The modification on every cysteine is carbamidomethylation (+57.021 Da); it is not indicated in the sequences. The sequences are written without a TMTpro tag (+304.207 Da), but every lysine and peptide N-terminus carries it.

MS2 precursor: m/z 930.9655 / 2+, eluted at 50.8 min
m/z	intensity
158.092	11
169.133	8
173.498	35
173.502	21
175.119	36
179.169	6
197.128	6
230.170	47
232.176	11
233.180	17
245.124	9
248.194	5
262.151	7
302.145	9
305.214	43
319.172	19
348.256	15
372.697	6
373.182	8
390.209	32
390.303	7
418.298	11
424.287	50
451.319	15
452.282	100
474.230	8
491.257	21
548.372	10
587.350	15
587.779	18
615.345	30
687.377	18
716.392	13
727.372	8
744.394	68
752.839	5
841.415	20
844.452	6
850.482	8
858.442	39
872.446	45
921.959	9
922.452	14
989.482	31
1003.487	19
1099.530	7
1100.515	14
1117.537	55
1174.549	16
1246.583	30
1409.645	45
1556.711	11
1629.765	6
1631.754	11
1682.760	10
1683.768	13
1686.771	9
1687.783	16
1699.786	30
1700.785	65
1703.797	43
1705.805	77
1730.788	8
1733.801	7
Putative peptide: FYEQMNGPVTAGSR
Chance of being right: 0.99
Modifications: only the fixed ones
Elemental formula: C75[13C]7H126N20[15N]2O25S
Theoretical neutral mass: 1859.9161 Da
Observed mass: 1859.916 Da
Peaks accounted for: 158.092 (y1-17), 169.133 (int(PV-28)), 175.119 (y1), 197.128 (int(PV)), 245.124 (y2-17), 262.151 (y2), 302.145 (y3-17), 305.214 (intact tag), 319.172 (y3), 373.182 (y4-17), 390.209 (y4), 424.287 (a1), 452.282 (b1), 474.230 (y5-17), 491.257 (y5), 587.350 (a2), 615.345 (b2), 687.377 (y7), 716.392 (a3), 727.372 (y8-17), 744.394 (b3), 841.415 (y9-17), 844.452 (a4), 858.442 (y9), 872.446 (b4), 921.959 (precursor-18^2+), 922.452 (precursor-17^2+), 989.482 (y10), 1003.487 (b5), 1117.537 (b6), 1174.549 (b7), 1246.583 (y12), 1409.645 (y13)

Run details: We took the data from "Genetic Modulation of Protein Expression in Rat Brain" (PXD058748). organism=Rattus norvegicus. Sample conditions: material: whole brain. Digestion protease: trypsin. Note that the data were acquired on Orbitrap Fusion with HCD fragmentation.